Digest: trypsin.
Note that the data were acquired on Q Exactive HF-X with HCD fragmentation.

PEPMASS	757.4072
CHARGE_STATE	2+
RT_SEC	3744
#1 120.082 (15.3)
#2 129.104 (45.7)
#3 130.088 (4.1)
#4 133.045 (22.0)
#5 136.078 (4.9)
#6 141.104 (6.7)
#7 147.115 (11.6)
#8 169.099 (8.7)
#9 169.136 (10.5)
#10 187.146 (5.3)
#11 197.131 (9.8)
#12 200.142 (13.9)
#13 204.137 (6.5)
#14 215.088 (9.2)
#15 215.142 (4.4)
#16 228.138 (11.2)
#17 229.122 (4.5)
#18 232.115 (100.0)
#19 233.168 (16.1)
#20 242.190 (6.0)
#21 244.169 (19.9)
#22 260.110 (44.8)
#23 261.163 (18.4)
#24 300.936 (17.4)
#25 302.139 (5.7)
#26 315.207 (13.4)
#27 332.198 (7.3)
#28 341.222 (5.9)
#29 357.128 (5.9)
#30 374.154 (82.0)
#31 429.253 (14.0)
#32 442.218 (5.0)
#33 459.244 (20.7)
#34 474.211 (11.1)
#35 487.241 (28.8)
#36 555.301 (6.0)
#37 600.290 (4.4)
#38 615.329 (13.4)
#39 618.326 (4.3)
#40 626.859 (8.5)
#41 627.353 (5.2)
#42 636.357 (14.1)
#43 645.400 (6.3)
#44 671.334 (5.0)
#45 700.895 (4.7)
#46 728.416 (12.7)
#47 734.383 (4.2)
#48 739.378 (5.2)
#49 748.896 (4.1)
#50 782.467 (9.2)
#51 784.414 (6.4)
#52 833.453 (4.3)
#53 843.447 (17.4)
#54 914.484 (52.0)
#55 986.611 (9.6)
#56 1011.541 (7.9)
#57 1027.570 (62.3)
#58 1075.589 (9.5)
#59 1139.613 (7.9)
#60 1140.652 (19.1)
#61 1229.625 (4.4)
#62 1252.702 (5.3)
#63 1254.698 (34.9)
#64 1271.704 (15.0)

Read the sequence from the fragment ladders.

The precursor, m/z 757.4072 with charge state 2+, has neutral mass 1512.800 Da.

Starting from water plus a proton (19.018), the y series reads from the C-terminus:
y1 147.115: +128.097 = K
y2 244.169: +97.054 = P
y3 315.207: +71.038 = A
y4 429.253: +114.046 = N
y5 615.329: +186.076 = W
y6 728.416: +113.087 = L/I
y7 843.447: +115.031 = D
y8 914.484: +71.037 = A
y9 1027.570: +113.086 = L/I
y10 1140.652: +113.082 = L/I
y11 1254.698: +114.046 = N
Step from the last y ion to MH+: 259.11 = possibly C(+57.02) + V, or M + Q (order not shown)

b series, reading in from the N-terminus, initial value a proton (1.007):
b2 260.110: +259.103 = possibly C(+57.02) + V, or M + Q (order not shown)
b3 374.154: +114.044 = N
b4 487.241: +113.087 = L/I

Putting the steps together: {259.103}NLLADLWNAPK. This is not a full sequence. L is written for L/I.

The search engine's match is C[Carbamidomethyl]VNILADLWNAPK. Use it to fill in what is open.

The gap of 259.103 is C[Carbamidomethyl]V, calculated 259.099.
Total: 1512.776 Da calculated, 1512.800 Da from the precursor.

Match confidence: high
Peak assignments: 232.12 a2+; 374.15 b3+; 1027.57 y9+; 914.48 y8+; 129.10 y1-H2O+; 260.11 b2+; 1254.70 y11+; 487.24 b4+; 133.05 a1+; 459.24 a4+; 244.17 y2+; 1140.65 y10+; 843.45 y7+; 429.25 y4+; 200.14 int(NI-CO); 315.21 y3+; 615.33 y5+; 728.42 y6+; 147.12 y1+; 228.14 int(NI); 169.10 int(AP); 141.10 int(AP-CO); 341.22 int(NIL); 357.13 b3-NH3+; 229.12 int(DL); 130.09 y1-NH3+; 748.90 precursor-NH3++
Further peaks fit a co-eluting peptide: KIPVLEVVMDELK (2+), giving 242.19 b2+; 734.38 y6+; 833.45 y7+; 1075.59 y9+; 1271.70 y11+